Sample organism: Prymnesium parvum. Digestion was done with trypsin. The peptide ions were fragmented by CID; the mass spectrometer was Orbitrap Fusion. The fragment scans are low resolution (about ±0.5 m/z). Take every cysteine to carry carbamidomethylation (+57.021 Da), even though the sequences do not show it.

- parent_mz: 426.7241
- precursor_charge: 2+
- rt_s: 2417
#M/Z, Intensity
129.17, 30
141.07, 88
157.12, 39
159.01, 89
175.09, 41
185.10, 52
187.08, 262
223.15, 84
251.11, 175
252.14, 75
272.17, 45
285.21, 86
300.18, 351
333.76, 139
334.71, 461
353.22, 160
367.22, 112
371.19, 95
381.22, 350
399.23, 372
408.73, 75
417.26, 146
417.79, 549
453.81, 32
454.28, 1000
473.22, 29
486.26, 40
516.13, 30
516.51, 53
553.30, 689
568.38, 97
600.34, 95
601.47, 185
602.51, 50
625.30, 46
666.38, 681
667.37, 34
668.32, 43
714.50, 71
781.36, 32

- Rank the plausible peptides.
  ADLVSYGK
Posterior probability: 0.99

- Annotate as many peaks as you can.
  129.17 [y1-H2O]; 159.01 [a2]; 187.08 [b2]; 272.17 [a3]; 300.18 [b3]; 333.76 [y6++]; 367.22 [y3]; 371.19 [a4]; 381.22 [b4-H2O]; 399.23 [b4]; 417.79 [prec-H2O++]; 454.28 [y4]; 486.26 [b5]; 553.30 [y5]; 666.38 [y6]; 667.37 [y6 iso1]; 781.36 [y7]

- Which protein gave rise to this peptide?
  PKZILLA-2 giant polyketide synthase (PKZILLA-2, A0AB34JL72), residues 19089 to 19096.